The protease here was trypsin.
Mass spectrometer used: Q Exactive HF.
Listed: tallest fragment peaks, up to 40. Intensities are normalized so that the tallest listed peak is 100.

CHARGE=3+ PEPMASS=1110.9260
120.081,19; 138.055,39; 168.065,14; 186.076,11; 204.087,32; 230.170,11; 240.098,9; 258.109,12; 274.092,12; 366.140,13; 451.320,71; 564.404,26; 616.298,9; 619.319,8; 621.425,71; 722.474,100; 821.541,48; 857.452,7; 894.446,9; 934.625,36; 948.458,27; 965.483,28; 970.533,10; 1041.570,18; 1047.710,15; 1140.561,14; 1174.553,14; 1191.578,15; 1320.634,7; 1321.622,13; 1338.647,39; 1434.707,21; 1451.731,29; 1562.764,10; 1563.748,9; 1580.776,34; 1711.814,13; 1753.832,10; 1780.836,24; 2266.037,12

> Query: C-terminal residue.
K (lysine).

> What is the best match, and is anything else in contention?
* QFAPIHAEAPEFIEMSVEQEILVTGIK(tmtpro) | confident, 99%

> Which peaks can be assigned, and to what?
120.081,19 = F immonium; 138.055,39 = ?; 168.065,14 = ?; 186.076,11 = ?; 204.087,32 = ?; 230.170,11 = ?; 240.098,9 = EQ-H2O internal; 258.109,12 = EQ internal; 274.092,12 = ?; 366.140,13 = ?; 451.320,71 = y1; 564.404,26 = y2; 616.298,9 = PEFIE internal; 619.319,8 = PIHAEA internal; 621.425,71 = y3; 722.474,100 = y4; 821.541,48 = y5; 857.452,7 = ?; 894.446,9 = b8; 934.625,36 = y6; 948.458,27 = b9-NH3; 965.483,28 = b9; 970.533,10 = ?; 1041.570,18 = ?; 1047.710,15 = y7; 1140.561,14 = ?; 1174.553,14 = b11-NH3; 1191.578,15 = b11; 1320.634,7 = b12-H2O; 1321.622,13 = b12-NH3; 1338.647,39 = b12; 1434.707,21 = b13-NH3; 1451.731,29 = b13; 1562.764,10 = b14-H2O; 1563.748,9 = b14-NH3; 1580.776,34 = b14; 1711.814,13 = b15; 1753.832,10 = ?; 1780.836,24 = b16-H2O; 2266.037,12 = b20-H2O

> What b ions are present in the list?
b8, b9, b11, b12, b13, b14 and b15.